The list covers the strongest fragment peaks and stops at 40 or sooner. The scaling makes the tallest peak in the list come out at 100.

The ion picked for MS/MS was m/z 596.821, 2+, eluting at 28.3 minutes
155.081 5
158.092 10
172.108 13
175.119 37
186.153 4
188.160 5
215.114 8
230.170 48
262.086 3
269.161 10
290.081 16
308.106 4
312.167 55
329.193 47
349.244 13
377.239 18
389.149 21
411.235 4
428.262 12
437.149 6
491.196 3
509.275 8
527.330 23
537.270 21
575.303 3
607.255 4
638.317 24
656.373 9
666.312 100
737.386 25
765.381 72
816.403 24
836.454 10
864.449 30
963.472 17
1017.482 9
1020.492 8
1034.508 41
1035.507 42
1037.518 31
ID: [TMT6plex]-FC[Carbamidomethyl]EVVPGR (prob. 0.99)
Theoretical neutral mass: 1191.6273 Da
Share of listed intensity explained: 76%
Cleavages seen: 6 of 7
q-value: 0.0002
Protein match: Inositol-3-phosphate synthase 1 (Isyna1, Q6AYK3)
Organism: Rattus norvegicus
Observed mass: 1191.627 Da
Order not fixed by the main ion series: P6-G7
Marked peaks:
155.081 5 internal PG
158.092 10 y1-17
172.108 13 ?
175.119 37 y1
186.153 4 ?
188.160 5 ?
215.114 8 y2-17
230.170 48 tag ion
262.086 3 internal C[Carbamidomethyl]E-28
269.161 10 ?
290.081 16 internal C[Carbamidomethyl]E
308.106 4 ?
312.167 55 y3-17
329.193 47 y3
349.244 13 a1
377.239 18 b1
389.149 21 internal C[Carbamidomethyl]EV
411.235 4 y4-17
428.262 12 y4
437.149 6 ?
491.196 3 ?
509.275 8 a2
527.330 23 y5
537.270 21 b2
575.303 3 ?
607.255 4 ?
638.317 24 a3
656.373 9 y6
666.312 100 b3
737.386 25 a4
765.381 72 b4
816.403 24 y7
836.454 10 a5
864.449 30 b5
963.472 17 ?
1017.482 9 ?
1020.492 8 ?
1034.508 41 ?
1035.507 42 ?
1037.518 31 ?

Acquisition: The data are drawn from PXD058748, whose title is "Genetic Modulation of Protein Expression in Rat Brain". This one is from Rattus norvegicus. The proteins had been digested by trypsin. Data were collected with HCD fragmentation on Orbitrap Fusion.